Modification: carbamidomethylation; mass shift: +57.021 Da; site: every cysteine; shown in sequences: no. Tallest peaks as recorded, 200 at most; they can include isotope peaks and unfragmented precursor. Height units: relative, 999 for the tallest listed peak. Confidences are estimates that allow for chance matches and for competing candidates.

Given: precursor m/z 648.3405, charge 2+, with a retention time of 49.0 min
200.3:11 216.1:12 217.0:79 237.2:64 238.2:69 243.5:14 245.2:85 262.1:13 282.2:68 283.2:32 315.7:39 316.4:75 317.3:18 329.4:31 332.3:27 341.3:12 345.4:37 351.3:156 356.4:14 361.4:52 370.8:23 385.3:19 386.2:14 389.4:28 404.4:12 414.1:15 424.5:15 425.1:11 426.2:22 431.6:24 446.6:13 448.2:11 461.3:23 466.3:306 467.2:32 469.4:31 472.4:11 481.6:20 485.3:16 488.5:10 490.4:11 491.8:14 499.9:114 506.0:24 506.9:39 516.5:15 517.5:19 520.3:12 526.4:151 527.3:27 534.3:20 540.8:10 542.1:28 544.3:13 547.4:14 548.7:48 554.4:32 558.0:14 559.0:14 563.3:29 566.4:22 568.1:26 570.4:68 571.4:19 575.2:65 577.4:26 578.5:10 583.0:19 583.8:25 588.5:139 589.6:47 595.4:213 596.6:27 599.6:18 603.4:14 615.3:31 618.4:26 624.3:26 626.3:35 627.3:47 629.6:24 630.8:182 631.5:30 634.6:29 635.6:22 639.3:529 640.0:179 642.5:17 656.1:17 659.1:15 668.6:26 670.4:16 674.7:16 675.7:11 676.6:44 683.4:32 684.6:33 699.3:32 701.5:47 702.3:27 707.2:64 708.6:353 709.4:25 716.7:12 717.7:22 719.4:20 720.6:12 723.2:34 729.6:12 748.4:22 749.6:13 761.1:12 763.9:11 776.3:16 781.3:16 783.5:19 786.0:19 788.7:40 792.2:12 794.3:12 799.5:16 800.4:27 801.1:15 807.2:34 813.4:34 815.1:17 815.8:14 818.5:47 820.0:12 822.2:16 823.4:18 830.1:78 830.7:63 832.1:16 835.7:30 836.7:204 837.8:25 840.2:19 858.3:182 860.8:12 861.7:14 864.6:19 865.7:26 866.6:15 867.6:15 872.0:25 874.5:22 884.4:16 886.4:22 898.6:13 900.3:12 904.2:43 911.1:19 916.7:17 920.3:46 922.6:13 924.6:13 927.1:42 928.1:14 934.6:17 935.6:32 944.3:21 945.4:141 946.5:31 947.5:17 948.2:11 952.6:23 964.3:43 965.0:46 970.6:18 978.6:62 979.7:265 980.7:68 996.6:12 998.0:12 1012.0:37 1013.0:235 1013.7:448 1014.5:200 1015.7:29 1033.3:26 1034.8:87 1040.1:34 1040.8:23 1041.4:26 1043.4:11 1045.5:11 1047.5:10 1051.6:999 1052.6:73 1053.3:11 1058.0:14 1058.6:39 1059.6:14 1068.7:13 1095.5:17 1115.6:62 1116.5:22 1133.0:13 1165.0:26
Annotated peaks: 1051.6 [y9] | 639.3 [precursor-18^2] | 708.6 [y6] | 466.3 [y4] | 595.4 [y5] | 836.7 [y7] | 351.3 [y3] | 526.4 [y9^2] | 945.4 [b8] | 588.5 [b5] | 245.2 [b2] | 1052.6 [y9 M+1] | 238.2 [y2] | 570.4 [b5-18] | 1115.6 [b10] | 589.6 [b5 M+1] | 701.5 [b6] | 1058.6 [b9] | 813.4 [b7-17] | 467.2 [y4 M+1] | 683.4 [b6-18] | 596.6 [y5 M+1] | 702.3 [b6 M+1] | 332.3 [b3] | 577.4 [y5-18] | 837.8 [y7 M+1] | 709.4 [y6 M+1] | 1116.5 [b10 M+1] | 1059.6 [b9 M+1] | 578.5 [y5-18 M+1]
Likeliest peptide: MISQQLEDLGR[Label:13C(6)] (prob. 99%)
Formula: C47[13C]6H92N16O19S | Theoretical neutral mass: 1294.6647 Da | Error: +1.4 ppm | Explained intensity: 41% | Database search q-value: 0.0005 | Protein match: Utrophin (Utrn, E9Q6R7) | Position in protein: 782-792 | Species: Mus musculus | Precursor neutral mass: 1294.666 Da | Order not shown by the fragments: M1-I2

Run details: The origin of the sample is Mus musculus. Sample details: strain: TtT/GF; material: cultured cells; silac mix: vehicle (light) and TGFβ (heavy); fraction: fraction 4. Protein digestion was performed with trypsin. The mass spectrometer used for acquisition was LTQ Orbitrap. The fragment scans are low resolution (about ±0.5 m/z).